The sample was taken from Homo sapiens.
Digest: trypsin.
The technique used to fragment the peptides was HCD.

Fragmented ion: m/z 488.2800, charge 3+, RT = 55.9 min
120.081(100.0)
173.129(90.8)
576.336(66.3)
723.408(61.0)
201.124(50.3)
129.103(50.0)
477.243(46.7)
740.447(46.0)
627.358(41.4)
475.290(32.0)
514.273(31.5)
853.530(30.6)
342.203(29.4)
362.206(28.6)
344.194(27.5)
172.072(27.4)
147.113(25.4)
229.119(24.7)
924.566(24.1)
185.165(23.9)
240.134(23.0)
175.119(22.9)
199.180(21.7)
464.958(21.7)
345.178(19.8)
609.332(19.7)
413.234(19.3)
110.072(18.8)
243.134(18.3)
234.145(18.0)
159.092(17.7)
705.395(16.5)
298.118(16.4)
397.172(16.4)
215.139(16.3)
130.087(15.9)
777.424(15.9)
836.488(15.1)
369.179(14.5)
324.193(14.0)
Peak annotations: 120.081 immonium F, 129.103 y1-H2O, 130.087 y1-NH3, 147.113 y1, 172.072 b2, 201.124 internal EV-CO, 215.139 internal TI, 229.119 internal EV, 234.145 y2, 243.134 internal LE, 324.193 internal LEV-H2O, 342.203 internal LEV, 344.194 y3-H2O, 345.178 y3-NH3, 362.206 y3, 397.172 b4-NH3, 475.290 y4, 576.336 y5, 609.332 b6-NH3, 705.395 y6-H2O, 723.408 y6, 836.488 y7
Possible peptides:
* GNLEVLLFTIQSK at M+1: 0.50
* GN(deam)LEVLLFTIQSK: 0.35
The 1 Da shift has two readings: isotope or deamidation.
Observed mass: 1461.818 Da (M+1 peak)